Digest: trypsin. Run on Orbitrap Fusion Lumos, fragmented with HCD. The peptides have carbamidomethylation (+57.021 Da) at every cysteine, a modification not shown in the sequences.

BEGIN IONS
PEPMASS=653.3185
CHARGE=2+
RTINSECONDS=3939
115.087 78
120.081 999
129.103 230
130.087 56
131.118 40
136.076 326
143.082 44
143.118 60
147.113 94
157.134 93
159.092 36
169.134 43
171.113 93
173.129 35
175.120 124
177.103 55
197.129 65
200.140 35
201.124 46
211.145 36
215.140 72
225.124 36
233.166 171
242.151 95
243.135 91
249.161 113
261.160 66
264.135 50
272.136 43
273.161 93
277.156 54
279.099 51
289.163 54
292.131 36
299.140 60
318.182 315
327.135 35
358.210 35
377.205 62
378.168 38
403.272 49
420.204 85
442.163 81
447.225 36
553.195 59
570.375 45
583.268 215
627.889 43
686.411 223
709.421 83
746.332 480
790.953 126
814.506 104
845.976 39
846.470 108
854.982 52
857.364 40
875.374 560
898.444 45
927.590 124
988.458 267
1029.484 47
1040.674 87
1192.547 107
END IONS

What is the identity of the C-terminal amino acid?
R, that is, arginine.

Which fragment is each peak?
y1	175.120
y2	289.163
y3	420.204
y4	583.268
y5	746.332
y6	875.374
y7	988.458
y9	1192.547
b2	171.113
b3	318.182
y2-17	272.136
y6-18	857.364
a2	143.118
LE-28 internal	215.140
LE-18 internal	225.124
FL-28 internal	233.166
LE internal	243.135
FL internal	261.160
YY-28 internal	299.140
YY internal	327.135
GFLE internal	447.225
imm(F)	120.081
imm(Y)	136.076

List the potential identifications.
LGFLEYYMNR
P(correct): 0.99
Other candidates: none close

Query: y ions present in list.
y1, y2, y3, y4, y5, y6, y7 and y9.

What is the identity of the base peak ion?
At m/z 120.081 the ion is imm(F), which denotes the immonium ion of phenylalanine.